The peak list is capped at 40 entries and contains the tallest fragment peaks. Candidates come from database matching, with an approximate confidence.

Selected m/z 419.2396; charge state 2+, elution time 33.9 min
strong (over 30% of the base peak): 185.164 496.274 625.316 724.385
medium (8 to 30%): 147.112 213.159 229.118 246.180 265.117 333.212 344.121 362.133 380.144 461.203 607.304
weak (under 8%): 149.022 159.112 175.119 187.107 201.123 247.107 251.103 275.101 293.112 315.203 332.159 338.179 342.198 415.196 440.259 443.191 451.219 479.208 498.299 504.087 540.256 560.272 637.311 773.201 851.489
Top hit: LVEYSVK
Match confidence: 99%
Mods: none; Molecular formula: C39H64N8O12; Share of listed intensity explained: 86%; Bonds covered: 6 of 6; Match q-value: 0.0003; Source protein: SUPPRESSOR-OF-WHITE-APRICOT/SURP RNA-binding domain containing protein 1 (SWAP1, O49570); Location: 133-139; Organism: Arabidopsis thaliana
Matched peaks:
mz,ion
147.11,y1
159.11,SV-CO internal
185.16,a2
187.11,SV internal
201.12,VE-CO internal
213.16,b2
229.12,VE internal
246.18,y2
251.10,YS internal
265.12,EY-CO internal
275.10,EY-H2O internal
293.11,EY internal
315.20,y3-H2O
333.21,y3
342.20,b3
362.13,EYS-H2O internal
380.14,EYS internal
479.21,VEYS internal
496.27,y4
607.30,y5-H2O
625.32,y5
724.39,y6

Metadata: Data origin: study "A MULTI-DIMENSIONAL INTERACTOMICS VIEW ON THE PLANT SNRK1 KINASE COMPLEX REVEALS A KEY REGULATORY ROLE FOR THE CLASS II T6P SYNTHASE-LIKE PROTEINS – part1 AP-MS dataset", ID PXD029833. The sample originates from Arabidopsis thaliana. Proteolytic enzyme: trypsin.